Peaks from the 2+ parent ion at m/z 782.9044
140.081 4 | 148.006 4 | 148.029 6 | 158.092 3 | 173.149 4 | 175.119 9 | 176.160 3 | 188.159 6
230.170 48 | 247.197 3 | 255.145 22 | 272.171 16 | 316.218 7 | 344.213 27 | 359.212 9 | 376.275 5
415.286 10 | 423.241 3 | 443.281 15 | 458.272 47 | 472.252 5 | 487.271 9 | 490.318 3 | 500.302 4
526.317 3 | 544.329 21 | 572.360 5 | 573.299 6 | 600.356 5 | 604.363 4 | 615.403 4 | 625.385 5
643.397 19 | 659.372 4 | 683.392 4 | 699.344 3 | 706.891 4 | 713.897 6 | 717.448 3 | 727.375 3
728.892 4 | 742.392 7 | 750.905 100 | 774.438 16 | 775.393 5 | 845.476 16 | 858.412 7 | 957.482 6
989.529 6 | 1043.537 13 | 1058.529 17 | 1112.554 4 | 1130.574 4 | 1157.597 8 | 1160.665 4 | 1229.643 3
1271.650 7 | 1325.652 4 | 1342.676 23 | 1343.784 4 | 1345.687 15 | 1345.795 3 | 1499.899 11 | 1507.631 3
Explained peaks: 175.119: y1, 272.171: y2, 458.272: y4, 573.299: y5, 344.213: b1, 443.281: b2, 544.329: b3, 643.397: b4, 774.438: b5, 845.476: b6, 158.092: y1-NH3, 255.145: y2-NH3, 727.375: y7-CH4SO, 858.412: y8-CH4SO, 957.482: y9-CH4SO, 1058.529: y10-CH4SO, 1157.597: y11-CH4SO, 526.317: b3-H2O, 625.385: b4-H2O, 1043.537: b8-CH4SO, 1130.574: b9-CH4SO, 1229.643: b10-CH4SO, 316.218: a1, 415.286: a2, 615.403: a4, 750.905: precursor-CH4SO²⁺, 230.170: intact tag
Call: [+229.1629]-NVTVMAM[+15.9949]DSVPR
ID confidence: 0.99
Modifications: a TMT 6/10/11-plex tag on the N-terminus and oxidation on M7
Chemical formula: C62[13C]4H114N17[15N]O21S2
Theoretical neutral mass: 1563.7952 Da
Bonds covered: 10 of 11
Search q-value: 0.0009

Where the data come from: The protein sample was treated with trypsin for digestion. The data come from Orbitrap Fusion Lumos.